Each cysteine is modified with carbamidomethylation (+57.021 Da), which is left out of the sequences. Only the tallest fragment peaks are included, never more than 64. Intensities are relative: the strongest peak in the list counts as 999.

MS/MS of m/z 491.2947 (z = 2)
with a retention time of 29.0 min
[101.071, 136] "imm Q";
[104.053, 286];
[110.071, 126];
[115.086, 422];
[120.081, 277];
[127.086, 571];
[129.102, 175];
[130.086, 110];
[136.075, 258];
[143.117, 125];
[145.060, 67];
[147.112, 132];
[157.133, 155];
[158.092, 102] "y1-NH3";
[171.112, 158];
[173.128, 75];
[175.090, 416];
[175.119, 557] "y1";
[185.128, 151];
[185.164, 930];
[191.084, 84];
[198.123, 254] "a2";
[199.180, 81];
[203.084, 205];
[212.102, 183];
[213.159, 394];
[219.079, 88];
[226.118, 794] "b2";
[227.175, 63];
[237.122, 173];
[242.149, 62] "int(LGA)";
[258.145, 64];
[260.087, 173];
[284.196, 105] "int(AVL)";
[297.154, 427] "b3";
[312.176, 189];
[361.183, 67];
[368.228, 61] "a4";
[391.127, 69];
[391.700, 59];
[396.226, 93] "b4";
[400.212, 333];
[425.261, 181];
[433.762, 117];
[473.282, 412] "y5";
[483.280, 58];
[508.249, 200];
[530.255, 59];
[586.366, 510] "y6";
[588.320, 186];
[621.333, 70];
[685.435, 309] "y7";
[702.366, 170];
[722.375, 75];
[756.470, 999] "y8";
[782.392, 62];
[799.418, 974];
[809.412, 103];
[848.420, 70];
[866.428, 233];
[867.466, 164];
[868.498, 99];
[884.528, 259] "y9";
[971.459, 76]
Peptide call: PQAVLGALGR
Chance of being right: 99%
Modifications: none
Formula: C43H76N14O12
Precursor error: -1.9 ppm
Share of listed intensity explained: 35%
Bond coverage: 6 of 9
Source protein: Valine--tRNA ligase (VARS1, P26640)
Measured neutral mass: 980.575 Da
Order taken from the database: G6-G9

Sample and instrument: The material is from Homo sapiens. The sample: run type: fraction series; strain: HCCLM3; material: cells; health: hepatocellular carcinoma; method: Q Exactive, data-dependent LC-MS/MS. Fragmentation = HCD.